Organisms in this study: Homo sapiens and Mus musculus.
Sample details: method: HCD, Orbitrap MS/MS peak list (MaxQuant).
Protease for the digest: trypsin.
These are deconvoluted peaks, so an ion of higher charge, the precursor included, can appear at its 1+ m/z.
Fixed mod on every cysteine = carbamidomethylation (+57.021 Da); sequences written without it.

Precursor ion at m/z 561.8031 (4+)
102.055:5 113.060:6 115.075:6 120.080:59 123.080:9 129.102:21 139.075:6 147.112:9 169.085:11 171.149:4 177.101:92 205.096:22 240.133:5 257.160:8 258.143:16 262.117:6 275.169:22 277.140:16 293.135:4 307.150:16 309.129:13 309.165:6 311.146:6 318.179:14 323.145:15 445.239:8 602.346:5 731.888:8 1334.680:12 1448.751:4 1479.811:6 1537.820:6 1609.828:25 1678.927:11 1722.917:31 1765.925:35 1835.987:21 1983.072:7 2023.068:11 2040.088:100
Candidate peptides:
1. GFGFILFKDSSSVEKVLDQK (prob. 99%)
Formula: C104H162N24O31 | Calculated monoisotopic mass: 2243.1838 Da | Share of listed intensity explained: 72% | Protein's organism: Mus musculus | Measured neutral mass: 2243.183 Da | Residues whose order the peaks leave open: G1-F2, D9-K15, V16-D18
Explained peaks:
imm E	102.055
imm F	120.080
y1-H2O	129.102
y1	147.112
a2	177.101
b2	205.096
y2-H2O	257.160
y2-NH3	258.143
b3	262.117
y2	275.169
internal GFI	318.179
y5	602.346
y13++	731.888
y12	1334.680
y14	1609.828
y15	1722.917
y16	1835.987
y17	1983.072
y18-NH3	2023.068
y18	2040.088